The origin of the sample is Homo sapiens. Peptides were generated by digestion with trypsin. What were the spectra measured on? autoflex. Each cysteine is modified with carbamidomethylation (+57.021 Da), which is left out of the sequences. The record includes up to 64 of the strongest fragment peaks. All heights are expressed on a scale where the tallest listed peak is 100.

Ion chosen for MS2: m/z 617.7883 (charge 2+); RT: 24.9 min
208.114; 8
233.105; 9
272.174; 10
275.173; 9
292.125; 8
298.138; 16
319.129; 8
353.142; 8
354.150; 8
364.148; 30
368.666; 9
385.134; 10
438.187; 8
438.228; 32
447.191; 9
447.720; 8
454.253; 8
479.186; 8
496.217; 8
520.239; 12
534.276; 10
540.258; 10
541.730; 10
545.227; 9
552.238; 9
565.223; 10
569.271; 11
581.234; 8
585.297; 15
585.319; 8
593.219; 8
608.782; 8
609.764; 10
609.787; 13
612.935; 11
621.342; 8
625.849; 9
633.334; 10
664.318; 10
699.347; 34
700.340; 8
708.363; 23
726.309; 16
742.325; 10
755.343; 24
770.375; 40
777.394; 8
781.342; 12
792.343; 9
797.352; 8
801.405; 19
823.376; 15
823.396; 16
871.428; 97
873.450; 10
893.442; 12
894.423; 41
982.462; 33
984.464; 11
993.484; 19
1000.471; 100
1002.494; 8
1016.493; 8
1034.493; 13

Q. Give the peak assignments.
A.
y2 +QK 275.17
y3 +Y 438.23
y4 +F 585.30
y5 +N 699.35
y6 +A 770.38
y7 +T 871.43
y8 +E 1000.47
b3 +AYE 364.15
b7 797.35
y8-H2O 982.46
b4-H2O 447.19
precursor-H2O++ 608.78
int(ANFY) 496.22

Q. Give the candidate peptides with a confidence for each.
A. AYETANFYQK - 99%

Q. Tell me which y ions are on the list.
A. y2, y3, y4, y5, y6, y7 and y8.

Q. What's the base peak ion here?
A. The ion y8 gives the peak at m/z 1000.471; it corresponds to the last 8 residues (ETANFYQK), charge 1+.

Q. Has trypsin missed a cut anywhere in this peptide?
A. No site was missed.

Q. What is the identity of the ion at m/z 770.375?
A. The ion observed at m/z 770.375 is y6. It represents the last 6 residues (ANFYQK), charge 1+.